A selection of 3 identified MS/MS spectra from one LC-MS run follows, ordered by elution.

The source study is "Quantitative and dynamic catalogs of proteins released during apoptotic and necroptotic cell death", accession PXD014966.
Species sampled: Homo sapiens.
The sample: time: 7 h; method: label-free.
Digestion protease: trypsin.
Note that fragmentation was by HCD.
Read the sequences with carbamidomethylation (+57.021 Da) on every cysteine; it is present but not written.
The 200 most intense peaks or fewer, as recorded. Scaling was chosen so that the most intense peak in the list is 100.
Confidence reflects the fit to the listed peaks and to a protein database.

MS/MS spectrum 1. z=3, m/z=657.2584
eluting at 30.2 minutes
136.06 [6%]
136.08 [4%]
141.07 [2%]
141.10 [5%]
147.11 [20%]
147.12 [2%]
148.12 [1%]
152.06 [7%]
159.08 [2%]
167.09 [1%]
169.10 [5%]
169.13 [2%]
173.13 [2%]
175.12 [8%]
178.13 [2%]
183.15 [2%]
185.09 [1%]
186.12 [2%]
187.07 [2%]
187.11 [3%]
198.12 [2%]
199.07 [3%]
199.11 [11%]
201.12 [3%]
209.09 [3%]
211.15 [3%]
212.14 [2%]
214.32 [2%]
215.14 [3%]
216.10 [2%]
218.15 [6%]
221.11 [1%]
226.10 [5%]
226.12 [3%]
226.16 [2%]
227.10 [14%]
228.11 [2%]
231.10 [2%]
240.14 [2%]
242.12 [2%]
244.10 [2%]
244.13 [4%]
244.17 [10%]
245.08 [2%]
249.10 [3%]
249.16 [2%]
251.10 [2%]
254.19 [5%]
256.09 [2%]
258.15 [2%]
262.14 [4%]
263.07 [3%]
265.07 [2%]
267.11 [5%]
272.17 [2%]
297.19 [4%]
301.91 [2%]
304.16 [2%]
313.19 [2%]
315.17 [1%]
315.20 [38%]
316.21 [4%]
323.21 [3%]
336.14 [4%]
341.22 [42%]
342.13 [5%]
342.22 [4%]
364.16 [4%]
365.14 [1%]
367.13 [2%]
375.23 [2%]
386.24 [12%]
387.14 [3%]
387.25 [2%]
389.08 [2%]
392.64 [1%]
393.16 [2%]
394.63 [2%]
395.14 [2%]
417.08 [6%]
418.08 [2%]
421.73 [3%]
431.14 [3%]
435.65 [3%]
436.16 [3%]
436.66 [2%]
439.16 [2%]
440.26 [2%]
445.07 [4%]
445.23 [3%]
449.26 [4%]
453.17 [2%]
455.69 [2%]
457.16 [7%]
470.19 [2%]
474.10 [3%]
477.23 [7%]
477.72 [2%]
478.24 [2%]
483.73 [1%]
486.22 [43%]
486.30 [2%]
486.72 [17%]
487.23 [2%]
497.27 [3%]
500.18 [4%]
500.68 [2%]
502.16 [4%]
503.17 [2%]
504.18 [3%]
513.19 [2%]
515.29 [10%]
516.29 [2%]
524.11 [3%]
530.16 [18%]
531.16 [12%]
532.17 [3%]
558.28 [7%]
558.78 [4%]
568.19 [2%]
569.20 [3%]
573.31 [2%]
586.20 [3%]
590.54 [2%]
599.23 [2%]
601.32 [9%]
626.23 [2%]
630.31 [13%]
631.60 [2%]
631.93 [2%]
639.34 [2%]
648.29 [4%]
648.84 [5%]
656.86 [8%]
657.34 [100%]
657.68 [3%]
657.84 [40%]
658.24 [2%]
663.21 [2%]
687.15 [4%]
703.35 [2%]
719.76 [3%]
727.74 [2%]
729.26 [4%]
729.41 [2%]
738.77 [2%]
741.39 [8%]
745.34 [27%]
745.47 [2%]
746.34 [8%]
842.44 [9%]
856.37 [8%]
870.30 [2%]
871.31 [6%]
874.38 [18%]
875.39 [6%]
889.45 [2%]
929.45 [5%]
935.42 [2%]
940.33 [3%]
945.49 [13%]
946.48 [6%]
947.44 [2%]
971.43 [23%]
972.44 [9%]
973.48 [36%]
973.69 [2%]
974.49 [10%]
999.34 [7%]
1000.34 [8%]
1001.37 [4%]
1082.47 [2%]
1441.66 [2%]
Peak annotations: 141.10 = internal AP-CO; 147.11 = y1; 148.12 = y1 13C; 159.08 = internal EG-CO; 169.10 = internal AP; 183.15 = a2; 187.07 = internal EG; 199.11 = internal PE-CO; 201.12 = y2-NH3; 209.09 = internal PE-H2O; 211.15 = b2; 218.15 = y2; 227.10 = internal PE; 228.11 = internal PE 13C; 240.14 = internal APA; 245.08 = internal ED; 258.15 = y5++; 297.19 = y3-H2O; 315.20 = y3; 316.21 = y3 13C; 342.13 = internal PED; 364.16 = y7-H2O++; 386.24 = y4; 387.25 = y4 13C; 417.08 = internal PE(fe)H; 418.08 = internal PE(fe)H 13C; 431.14 = internal DDEA; 435.65 = b8++; 436.16 = b8++ 13C; 436.66 = b8++ 13C2; 457.16 = internal PEDD; 470.19 = internal PEGGE; 486.22 = y9++; 486.72 = y9++ 13C; 487.23 = y9++ 13C2; 497.27 = y5-H2O; 500.18 = b9++; 500.68 = b9++ 13C; 502.16 = a4; 503.17 = a4 13C; 515.29 = y5; 516.29 = y5 13C; 530.16 = b4; 531.16 = b4 13C; 532.17 = b4 13C2; 586.20 = internal PEDDE; 630.31 = y6; 745.34 = y7; 746.34 = y7 13C; 856.37 = y8-H2O; 870.30 = b8; 871.31 = y16-H2O++; 874.38 = y8; 875.39 = y8 13C; 971.43 = y9; 972.44 = y9 13C; 999.34 = b9; 1000.34 = b9 13C; 1082.47 = y10-H2O
Likeliest peptide: LPEHPEGGEPEDDEAPAK plus an iron(III) ion in place of three protons (+52.911 Da), site not determined - 90%

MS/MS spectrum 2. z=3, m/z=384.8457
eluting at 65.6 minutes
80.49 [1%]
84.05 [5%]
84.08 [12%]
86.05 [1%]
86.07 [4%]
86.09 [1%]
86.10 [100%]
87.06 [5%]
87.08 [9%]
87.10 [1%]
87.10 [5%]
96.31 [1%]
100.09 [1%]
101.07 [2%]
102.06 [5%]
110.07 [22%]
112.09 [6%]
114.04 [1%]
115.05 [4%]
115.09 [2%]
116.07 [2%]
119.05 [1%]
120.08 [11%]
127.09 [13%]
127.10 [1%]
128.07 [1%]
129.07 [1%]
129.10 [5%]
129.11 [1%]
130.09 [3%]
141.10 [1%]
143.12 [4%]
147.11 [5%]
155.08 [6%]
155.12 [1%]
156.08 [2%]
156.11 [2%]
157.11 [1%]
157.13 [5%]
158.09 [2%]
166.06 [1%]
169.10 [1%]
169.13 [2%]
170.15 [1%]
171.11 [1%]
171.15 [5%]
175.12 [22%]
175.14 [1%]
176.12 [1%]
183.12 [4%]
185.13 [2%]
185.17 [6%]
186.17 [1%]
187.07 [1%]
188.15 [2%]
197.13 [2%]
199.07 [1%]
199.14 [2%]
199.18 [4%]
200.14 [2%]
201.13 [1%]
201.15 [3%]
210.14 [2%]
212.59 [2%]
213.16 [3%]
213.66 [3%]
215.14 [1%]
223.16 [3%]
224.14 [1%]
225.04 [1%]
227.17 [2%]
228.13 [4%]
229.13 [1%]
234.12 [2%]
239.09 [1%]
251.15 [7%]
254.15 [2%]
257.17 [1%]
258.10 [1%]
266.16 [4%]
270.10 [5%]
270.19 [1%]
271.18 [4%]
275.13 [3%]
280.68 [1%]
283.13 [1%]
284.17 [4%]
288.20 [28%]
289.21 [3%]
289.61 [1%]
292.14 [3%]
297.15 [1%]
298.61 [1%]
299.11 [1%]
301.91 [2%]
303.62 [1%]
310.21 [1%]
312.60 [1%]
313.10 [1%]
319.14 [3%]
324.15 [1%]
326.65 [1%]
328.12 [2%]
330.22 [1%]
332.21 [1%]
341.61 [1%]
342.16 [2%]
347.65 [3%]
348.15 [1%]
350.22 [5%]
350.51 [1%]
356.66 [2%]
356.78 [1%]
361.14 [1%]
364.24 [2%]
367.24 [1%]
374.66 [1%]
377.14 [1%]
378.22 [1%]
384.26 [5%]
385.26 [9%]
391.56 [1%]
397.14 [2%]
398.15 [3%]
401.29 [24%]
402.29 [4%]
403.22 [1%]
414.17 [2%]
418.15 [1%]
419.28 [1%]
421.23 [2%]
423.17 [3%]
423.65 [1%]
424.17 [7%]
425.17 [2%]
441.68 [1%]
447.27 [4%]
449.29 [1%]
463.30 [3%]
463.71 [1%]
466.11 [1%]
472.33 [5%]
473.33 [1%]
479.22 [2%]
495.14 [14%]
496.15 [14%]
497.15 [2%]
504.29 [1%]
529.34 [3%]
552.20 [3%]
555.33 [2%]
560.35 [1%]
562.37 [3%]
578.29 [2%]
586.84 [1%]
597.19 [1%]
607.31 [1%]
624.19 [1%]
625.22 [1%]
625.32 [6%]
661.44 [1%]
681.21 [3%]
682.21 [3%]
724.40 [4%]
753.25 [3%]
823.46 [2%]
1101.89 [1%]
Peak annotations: 84.05 = imm E-H2O; 86.10 = imm L/I; 87.06 = a2; 101.07 = internal GA-CO; 102.06 = imm E; 112.09 = imm R-NH3; 115.05 = b2; 129.07 = internal GA; 129.11 = imm R; 143.12 = internal GI-CO; 157.11 = y1-H2O; 157.13 = internal AL-CO; 158.09 = y1-NH3; 171.11 = internal GI; 175.12 = y1; 176.12 = y1 13C; 185.13 = internal AL; 185.17 = internal IV-CO; 187.07 = internal EG; 200.14 = a3; 201.15 = y3++; 213.16 = internal IV; 228.13 = b3; 271.18 = y2-NH3; 288.20 = y2; 289.21 = y2 13C; 401.29 = y3; 402.29 = y3 13C; 472.33 = y4; 473.33 = y4 13C; 495.14 = b5; 529.34 = y5; 624.19 = b6; 681.21 = b7
Likeliest peptide: GGIVDEGALLR with an iron(III) ion in place of three protons (+52.911 Da) (unlocalised) - 90%

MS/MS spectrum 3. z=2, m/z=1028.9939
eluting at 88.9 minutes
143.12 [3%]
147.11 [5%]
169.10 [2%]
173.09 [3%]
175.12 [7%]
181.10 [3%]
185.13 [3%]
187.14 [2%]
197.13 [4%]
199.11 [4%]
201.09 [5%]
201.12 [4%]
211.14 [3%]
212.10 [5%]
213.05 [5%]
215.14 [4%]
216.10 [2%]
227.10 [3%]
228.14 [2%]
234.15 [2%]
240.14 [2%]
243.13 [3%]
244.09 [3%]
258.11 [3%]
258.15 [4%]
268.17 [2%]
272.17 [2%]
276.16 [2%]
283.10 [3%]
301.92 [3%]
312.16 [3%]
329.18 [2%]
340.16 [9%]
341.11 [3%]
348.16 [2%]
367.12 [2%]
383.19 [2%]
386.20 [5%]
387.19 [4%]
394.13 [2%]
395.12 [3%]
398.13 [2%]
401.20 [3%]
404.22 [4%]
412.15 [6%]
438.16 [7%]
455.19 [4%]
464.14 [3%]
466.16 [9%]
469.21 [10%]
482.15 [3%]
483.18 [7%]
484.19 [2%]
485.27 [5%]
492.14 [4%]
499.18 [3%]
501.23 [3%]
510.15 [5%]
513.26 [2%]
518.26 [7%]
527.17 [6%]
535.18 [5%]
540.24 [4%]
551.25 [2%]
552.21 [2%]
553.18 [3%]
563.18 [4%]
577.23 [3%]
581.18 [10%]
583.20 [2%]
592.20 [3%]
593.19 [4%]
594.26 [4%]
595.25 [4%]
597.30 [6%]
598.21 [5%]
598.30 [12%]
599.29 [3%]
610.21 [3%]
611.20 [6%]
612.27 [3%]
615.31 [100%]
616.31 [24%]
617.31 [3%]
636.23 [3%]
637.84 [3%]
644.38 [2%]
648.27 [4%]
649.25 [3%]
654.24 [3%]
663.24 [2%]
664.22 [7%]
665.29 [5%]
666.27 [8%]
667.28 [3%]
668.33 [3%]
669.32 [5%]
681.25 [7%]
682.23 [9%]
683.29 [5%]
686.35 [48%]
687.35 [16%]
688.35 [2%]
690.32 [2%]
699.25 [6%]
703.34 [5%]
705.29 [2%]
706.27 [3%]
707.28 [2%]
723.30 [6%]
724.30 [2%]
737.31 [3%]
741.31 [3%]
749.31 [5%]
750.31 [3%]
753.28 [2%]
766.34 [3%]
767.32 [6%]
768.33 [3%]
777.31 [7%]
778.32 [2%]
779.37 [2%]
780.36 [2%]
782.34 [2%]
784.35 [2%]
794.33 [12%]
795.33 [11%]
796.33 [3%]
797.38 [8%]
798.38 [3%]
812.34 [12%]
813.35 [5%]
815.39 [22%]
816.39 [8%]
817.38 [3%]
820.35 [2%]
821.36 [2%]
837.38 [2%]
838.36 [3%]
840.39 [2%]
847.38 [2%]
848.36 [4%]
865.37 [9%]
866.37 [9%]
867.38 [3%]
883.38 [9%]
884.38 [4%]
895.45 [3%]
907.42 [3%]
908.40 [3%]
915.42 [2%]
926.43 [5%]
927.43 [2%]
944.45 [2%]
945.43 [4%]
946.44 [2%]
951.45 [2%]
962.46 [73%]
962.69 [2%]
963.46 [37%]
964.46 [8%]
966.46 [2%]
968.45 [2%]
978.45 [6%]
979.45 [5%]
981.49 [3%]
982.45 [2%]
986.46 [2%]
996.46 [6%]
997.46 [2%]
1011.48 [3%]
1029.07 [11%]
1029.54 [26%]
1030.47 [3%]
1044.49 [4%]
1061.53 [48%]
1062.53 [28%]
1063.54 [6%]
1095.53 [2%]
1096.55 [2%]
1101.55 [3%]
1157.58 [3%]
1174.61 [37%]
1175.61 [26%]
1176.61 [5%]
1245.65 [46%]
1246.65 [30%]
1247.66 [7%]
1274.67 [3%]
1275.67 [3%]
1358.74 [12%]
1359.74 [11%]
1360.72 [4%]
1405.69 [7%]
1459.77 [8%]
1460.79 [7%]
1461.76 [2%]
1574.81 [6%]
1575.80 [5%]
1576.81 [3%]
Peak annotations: 147.11 = y1; 169.10 = internal AP; 173.09 = a2; 185.13 = internal LA; 187.14 = internal TL-CO; 197.13 = internal TL-H2O; 201.09 = b2; 212.10 = internal PN; 215.14 = internal TL; 258.11 = internal QE; 258.15 = y2-H2O; 276.16 = y2; 283.10 = internal D(-h2o)NA; 340.16 = internal PNQ; 341.11 = internal ED(-h2o)N; 348.16 = internal FEA; 386.20 = y3-H2O; 387.19 = y3-NH3; 394.13 = b4-H2O; 395.12 = b4-NH3; 401.20 = internal ADTL; 404.22 = y3; 412.15 = b4; 455.19 = a5; 466.16 = b5-NH3; 469.21 = internal PNQE; 483.18 = b5; 484.19 = b5 13C; 501.23 = y4-NH3; 518.26 = y4; 581.18 = b6-NH3; 597.30 = y5-H2O; 598.21 = b6; 615.31 = y5; 616.31 = y5 13C; 617.31 = y5 13C2; 668.33 = y6-H2O; 669.32 = y6-NH3; 681.25 = b7-H2O; 682.23 = b7-NH3; 686.35 = y6; 687.35 = y6 13C; 688.35 = y6 13C2; 699.25 = b7; 784.35 = a8; 794.33 = b8-H2O; 797.38 = y7-H2O; 798.38 = y7-H2O 13C; 812.34 = b8; 813.35 = b8 13C; 815.39 = y7; 816.39 = y7 13C; 865.37 = b9-H2O; 883.38 = b9; 944.45 = y8-H2O; 945.43 = y8-NH3; 946.44 = y8-NH3 13C; 962.46 = y8; 963.46 = y8 13C; 964.46 = y8 13C2; 978.45 = b10-H2O; 979.45 = b10-H2O 13C; 996.46 = b10; 997.46 = b10 13C; 1061.53 = y9; 1062.53 = y9 13C; 1063.54 = y9 13C2; 1095.53 = b11; 1157.58 = y10-NH3; 1174.61 = y10; 1175.61 = y10 13C; 1176.61 = y10 13C2; 1245.65 = y11; 1246.65 = y11 13C; 1247.66 = y11 13C2; 1358.74 = y12; 1359.74 = y12 13C; 1459.77 = y13; 1460.79 = y13 13C; 1574.81 = y14
Likeliest peptide: AED(-h2o)NADTLALVFEAPNQEK - 85%
Elemental formula: C89H137N23O33; Mass error: -0.8 ppm; Matched intensity: 66%; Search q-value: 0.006